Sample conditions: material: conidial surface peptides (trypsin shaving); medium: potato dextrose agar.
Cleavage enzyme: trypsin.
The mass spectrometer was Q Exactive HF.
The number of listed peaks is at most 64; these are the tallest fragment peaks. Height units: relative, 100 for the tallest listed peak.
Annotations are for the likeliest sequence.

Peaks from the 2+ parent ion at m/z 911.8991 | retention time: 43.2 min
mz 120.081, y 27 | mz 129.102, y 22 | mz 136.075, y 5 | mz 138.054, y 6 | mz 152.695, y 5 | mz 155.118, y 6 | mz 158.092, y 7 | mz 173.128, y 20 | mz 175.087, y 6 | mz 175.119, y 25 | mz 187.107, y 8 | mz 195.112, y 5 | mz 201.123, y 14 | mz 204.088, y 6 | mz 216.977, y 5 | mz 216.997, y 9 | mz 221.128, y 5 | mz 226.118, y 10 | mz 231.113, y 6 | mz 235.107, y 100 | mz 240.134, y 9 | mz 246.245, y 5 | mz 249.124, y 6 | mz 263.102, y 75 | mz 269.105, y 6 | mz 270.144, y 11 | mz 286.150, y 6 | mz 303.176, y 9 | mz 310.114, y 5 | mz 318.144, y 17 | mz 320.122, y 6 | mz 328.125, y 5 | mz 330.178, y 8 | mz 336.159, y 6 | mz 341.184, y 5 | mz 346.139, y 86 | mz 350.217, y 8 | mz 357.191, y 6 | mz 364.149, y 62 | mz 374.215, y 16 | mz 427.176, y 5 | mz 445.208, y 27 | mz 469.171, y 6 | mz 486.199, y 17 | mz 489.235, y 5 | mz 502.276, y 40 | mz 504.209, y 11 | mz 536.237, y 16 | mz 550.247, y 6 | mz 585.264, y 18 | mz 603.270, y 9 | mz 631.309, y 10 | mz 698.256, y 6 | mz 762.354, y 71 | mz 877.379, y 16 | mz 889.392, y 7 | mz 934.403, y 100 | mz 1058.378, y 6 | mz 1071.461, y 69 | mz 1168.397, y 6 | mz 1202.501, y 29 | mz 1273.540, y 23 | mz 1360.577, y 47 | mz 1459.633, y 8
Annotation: 120.081 immonium F, 158.092 y1-17, 173.128 internal-TV-28, 175.119 y1, 187.107 internal-VS, 201.123 internal-TV, 221.128 internal-FT-28, 231.113 internal-FT-18, 235.107 a2, 249.124 internal-FT, 263.102 b2, 269.105 internal-MH, 286.150 y2-17, 303.176 y2, 310.114 internal-HGD, 336.159 a3, 346.139 b3-18, 357.191 y3-17, 364.149 b3, 374.215 y3, 427.176 internal-SAMH, 445.208 b4-18, 502.276 y4, 536.237 y9^2+, 550.247 b5, 603.270 b6-18, 631.309 y5, 762.354 y6, 877.379 y7, 889.392 b8, 934.403 y8, 1071.461 y9, 1202.501 y10, 1273.540 y11, 1360.577 y12, 1459.633 y13
Candidates, best first:
- DFTVSAMHGDMEQAQR - 0.99
PTMs: none | Molecular formula: C74H115N23O27S2 | Monoisotopic mass: 1821.7774 Da | Share of listed intensity explained: 81% | Bond coverage: 14 of 15 | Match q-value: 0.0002